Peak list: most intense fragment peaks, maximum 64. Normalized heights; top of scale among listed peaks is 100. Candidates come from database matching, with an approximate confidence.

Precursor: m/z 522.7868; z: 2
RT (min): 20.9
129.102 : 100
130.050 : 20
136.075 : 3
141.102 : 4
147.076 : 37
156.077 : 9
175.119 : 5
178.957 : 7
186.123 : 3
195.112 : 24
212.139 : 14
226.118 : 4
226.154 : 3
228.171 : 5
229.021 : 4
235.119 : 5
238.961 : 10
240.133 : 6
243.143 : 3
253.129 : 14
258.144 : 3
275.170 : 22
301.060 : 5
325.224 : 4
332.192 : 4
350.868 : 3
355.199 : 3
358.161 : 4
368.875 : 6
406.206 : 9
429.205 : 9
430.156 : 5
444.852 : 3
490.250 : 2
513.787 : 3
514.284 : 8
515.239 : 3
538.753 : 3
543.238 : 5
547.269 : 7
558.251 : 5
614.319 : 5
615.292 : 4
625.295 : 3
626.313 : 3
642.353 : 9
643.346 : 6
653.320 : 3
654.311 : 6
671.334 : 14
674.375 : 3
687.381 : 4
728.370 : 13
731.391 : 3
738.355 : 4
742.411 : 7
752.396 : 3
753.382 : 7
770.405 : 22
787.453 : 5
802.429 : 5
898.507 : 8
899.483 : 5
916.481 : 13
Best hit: KNADELVKQ, probability 99%
Chemical formula: C44H77N13O16; Theoretical neutral mass: 1043.5611 Da; Error: -2.0 ppm; Cleavages seen: 8 of 8; Protein match: T-complex protein 1 subunit alpha (TCP1, P17987); Location: 102-110; Organism: Homo sapiens; Precursor neutral mass: 1043.559 Da; Residues the ladder does not order: none
Annotation: 147.076 [y1], 275.170 [y2], 731.391 [y6], 802.429 [y7], 916.481 [y8], 243.143 [b2], 429.205 [b4], 558.251 [b5], 671.334 [b6], 770.405 [b7], 898.507 [b8], 130.050 [y1-NH3], 258.144 [y2-NH3], 226.118 [b2-NH3], 653.320 [b6-H2O], 654.311 [b6-NH3], 752.396 [b7-H2O], 753.382 [b7-NH3], 742.411 [a7], 513.787 [parent-H2O^2], 358.161 [internal-DEL], 430.156 [internal-NADE]

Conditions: Sample species: Homo sapiens. Experimental condition: material: frontal cortex; clinical group: Alzheimer's disease. Cleaved with Lys-N. The instrument was Orbitrap Eclipse, and the fragmentation method was HCD.